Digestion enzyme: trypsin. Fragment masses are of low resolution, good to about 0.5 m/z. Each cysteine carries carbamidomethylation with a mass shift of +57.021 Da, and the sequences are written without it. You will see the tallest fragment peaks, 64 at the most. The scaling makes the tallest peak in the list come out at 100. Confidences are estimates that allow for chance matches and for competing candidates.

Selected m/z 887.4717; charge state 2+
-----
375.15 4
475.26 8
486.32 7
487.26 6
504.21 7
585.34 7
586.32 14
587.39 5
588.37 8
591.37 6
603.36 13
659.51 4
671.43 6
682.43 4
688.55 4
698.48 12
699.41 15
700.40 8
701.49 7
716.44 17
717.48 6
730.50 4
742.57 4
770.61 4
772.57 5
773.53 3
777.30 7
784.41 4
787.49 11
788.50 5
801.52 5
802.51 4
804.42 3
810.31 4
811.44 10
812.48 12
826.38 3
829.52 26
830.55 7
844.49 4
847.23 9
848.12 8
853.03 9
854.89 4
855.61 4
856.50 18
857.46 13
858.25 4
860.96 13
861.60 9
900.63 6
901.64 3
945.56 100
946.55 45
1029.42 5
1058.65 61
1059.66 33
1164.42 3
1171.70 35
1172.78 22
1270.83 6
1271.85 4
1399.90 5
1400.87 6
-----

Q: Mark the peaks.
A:
ion	m/z
y5	591.37
y7	777.30
y9	945.56
y10	1058.65
y11	1171.70
b5	603.36
b6	716.44
b7	829.52
b8	900.63
y8-18	856.50
b5-18	585.34
b5-17	586.32
b6-18	698.48
b6-17	699.41
b7-18	811.44
b7-17	812.48
a6	688.55
a7	801.52
b5-17 13C	587.39
b6-17 13C	700.40
b6 13C	717.48
b7 13C	830.55
b8 13C	901.64
y9 13C	946.55
y10 13C	1059.66
y11 13C	1172.78

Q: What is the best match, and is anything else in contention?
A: QFVEVIIAPSVSEEAR
Estimated probability: 0.99

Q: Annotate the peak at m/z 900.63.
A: mz=900.63; ion=b8; description=the first 8 residues (QFVEVIIA), charge 1+

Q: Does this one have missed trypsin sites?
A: None.